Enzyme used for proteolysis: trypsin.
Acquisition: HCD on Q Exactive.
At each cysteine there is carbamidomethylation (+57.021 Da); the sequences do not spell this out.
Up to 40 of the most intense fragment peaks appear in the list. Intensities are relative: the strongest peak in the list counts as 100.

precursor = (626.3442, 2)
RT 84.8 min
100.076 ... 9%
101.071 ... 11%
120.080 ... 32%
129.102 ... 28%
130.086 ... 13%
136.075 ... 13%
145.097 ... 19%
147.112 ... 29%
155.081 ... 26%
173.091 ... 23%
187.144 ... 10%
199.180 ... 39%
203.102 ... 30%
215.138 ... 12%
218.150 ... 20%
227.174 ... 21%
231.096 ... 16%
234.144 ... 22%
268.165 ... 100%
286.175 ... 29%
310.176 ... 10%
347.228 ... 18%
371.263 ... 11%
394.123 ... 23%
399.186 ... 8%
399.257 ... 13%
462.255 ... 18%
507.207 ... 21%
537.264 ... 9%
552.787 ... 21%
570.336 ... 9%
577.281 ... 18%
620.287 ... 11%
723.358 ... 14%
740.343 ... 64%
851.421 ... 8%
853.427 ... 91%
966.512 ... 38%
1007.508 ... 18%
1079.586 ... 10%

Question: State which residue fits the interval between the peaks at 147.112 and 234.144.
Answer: The gap comes to 87.032. The residue that fits is serine (S), residue mass 87.032.

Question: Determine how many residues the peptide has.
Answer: A total of 11 residues.

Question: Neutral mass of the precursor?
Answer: 1250.674 Da, the result of (m/z minus 1.00728) times 2.

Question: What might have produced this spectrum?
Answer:
- ATLIIYDDLSK, 99%

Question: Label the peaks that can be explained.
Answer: 129.10 = y1-H2O, 130.09 = y1-NH3, 136.08 = imm. Y, 145.10 = a2, 147.11 = y1, 155.08 = b2-H2O, 173.09 = b2, 187.14 = TL-CO internal, 199.18 = LI-CO internal, 215.14 = TL internal, 227.17 = LI internal, 234.14 = y2, 268.17 = b3-H2O, 286.18 = b3, 347.23 = y3, 371.26 = a4, 394.12 = YDD internal, 399.26 = b4, 462.26 = y4, 507.21 = IYDD internal, 577.28 = y5, 740.34 = y6, 853.43 = y7, 966.51 = y8, 1079.59 = y9

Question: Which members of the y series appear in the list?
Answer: y1, y2, y3, y4, y5, y6, y7, y8 and y9.

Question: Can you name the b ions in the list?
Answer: b2, b3 and b4.

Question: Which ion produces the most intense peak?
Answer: The ion observed at m/z 268.165 is b3-H2O. It represents the first 3 residues (ATL), charge 1+ after loss of water.